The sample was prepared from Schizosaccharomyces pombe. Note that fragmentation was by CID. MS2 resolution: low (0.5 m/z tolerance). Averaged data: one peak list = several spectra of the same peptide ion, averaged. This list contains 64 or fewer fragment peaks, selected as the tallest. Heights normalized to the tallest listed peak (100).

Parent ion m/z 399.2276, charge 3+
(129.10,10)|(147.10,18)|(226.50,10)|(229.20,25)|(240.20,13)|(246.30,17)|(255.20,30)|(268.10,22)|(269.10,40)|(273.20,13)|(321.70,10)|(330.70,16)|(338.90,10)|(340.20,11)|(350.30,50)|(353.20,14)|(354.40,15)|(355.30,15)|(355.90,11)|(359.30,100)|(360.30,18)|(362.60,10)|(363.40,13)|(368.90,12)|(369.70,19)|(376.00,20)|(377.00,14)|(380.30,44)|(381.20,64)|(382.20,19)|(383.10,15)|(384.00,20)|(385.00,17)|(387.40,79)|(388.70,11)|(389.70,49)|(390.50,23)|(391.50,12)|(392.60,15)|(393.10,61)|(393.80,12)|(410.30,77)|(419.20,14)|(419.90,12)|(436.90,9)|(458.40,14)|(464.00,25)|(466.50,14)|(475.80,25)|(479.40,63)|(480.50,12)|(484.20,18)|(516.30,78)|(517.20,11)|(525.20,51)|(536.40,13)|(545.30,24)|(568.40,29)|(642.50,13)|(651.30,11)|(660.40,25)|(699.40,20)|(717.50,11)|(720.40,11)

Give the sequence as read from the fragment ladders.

The precursor is at m/z 399.2276, its charge is 3+, and its neutral mass is 1194.661 Da.

The y series is read from the C-terminus and starts from water plus a proton (19.018):
y1 147.10: +128.08 = K/Q
y2 246.30: +99.20 = V
y3 359.30: +113.00 = L/I
y4 458.40: +99.10 = V
y5 545.30: +86.90 = S
y6 660.40: +115.10 = D
y7 717.50: +57.10 = G
Last y -> MH+ (whole peptide): 478.17 = residues left unassigned

b fragments, read from the N-terminus, starting with one proton (1.007):
b(n) 380.30: +379.29 = residues left unassigned
b(n) 479.40: +99.10 = V
b(n) 536.40: +57.00 = G
b(n) 651.30: +114.90 = D

The steps fix [379.29 Da]VGDSVLV(K/Q), where a mass stands for residues that they leave open. L = Leu or Ile.

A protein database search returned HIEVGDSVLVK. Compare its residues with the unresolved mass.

379.29 = HIE (calculated 379.186)
The peptide's calculated mass is 1194.661 Da.

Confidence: 99%
Assigned peaks: 359.30 [y3+] | 516.30 [b10-H2O++] | 410.30 [b8-H2O++] | 479.40 [b4+] | 525.20 [b10++] | 380.30 [b3+] | 269.10 [b5++] | 475.80 [b9++] | 660.40 [y6+] | 545.30 [y5+] | 369.70 [b7++] | 360.30 [y3+ 13C] | 147.10 [y1+] | 246.30 [y2+] | 330.70 [y6++] | 458.40 [y4+] | 419.20 [b8++] | 273.20 [y5++] | 536.40 [b5+] | 480.50 [b4+ 13C] | 717.50 [y7+] | 651.30 [b6+]